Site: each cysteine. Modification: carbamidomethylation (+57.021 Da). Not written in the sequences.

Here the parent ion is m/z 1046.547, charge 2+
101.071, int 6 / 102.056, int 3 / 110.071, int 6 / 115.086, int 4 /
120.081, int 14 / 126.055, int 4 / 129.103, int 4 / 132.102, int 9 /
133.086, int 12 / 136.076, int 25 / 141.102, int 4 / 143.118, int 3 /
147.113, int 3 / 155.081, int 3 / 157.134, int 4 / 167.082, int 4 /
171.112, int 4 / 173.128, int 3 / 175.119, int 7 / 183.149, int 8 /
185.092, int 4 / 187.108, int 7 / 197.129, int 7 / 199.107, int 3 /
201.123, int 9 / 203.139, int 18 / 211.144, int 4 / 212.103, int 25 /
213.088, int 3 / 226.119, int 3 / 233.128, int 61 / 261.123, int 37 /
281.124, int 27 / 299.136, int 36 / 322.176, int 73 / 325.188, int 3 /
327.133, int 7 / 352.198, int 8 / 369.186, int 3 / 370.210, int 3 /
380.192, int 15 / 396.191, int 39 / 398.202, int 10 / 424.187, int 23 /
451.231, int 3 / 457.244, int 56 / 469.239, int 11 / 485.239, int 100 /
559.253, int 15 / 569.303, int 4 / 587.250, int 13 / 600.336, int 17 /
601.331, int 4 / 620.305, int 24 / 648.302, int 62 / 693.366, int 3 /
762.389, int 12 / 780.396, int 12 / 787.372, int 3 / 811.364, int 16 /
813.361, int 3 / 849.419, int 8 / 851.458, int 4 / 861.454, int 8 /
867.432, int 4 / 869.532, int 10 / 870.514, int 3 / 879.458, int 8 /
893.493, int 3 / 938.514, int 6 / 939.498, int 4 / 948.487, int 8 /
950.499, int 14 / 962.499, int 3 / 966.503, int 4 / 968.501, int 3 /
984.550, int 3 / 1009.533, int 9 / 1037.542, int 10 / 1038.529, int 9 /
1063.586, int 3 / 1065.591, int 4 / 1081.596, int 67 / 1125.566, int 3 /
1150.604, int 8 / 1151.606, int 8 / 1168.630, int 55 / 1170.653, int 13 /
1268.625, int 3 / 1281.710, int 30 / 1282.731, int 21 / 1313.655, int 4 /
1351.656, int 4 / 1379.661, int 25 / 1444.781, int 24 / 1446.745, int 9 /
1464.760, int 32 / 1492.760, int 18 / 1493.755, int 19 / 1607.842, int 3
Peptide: (pyro)-QLPYYYLSPDRIPNSVAI, confident, 99%
Molecular formula: C99H146N22O28
Matched intensity: 74%
Bond coverage: 12 of 17
Organism: Homo sapiens
Order taken from the database: Q1-P3, P13-V16
Marked peaks: 485.239 b4; 322.176 b3; 1081.596 y10; 648.302 b5; 233.128 internal-PY-CO; 457.244 a4; 1168.630 y11; 261.123 internal-PY; 299.136 internal-PNS; 1464.760 a12; 1281.710 y12; 281.124 internal-PNS-H2O; 1379.661 b11; 212.103 internal-PN; 136.076 imm(Y); 1444.781 y13; 620.305 a5; 424.187 internal-PYY; 1493.755 b12 isotope; 1492.760 b12; 203.139 y2; 600.336 y6; 811.364 b6; 587.250 internal-PYYY; 469.239 internal-PNSVA; 1037.542 prec-H2O^2; 398.202 internal-PNSV; 869.532 y8; 132.102 y1; 201.123 internal-LS; 183.149 internal-LP-CO; 1151.606 y11-NH3; 197.129 a2; 327.133 internal-YY; 187.108 internal-SV; 101.071 imm(Q); 211.144 internal-LP; 171.112 internal-VA; 167.082 internal-SP-H2O; 185.092 internal-SP; 143.118 internal-VA-CO; 693.366 internal-PDRIPN; 213.088 internal-PD; 1607.842 y14; 173.128 internal-LS-CO; 984.550 y9; 325.188 internal-IPN; 369.186 internal-PDR; 1063.586 y10-H2O

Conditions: Species: Homo sapiens. Recorded for this sample: material: breast tumour tissue (FFPE) spiked with super-SILAC mix. Frag. method: HCD.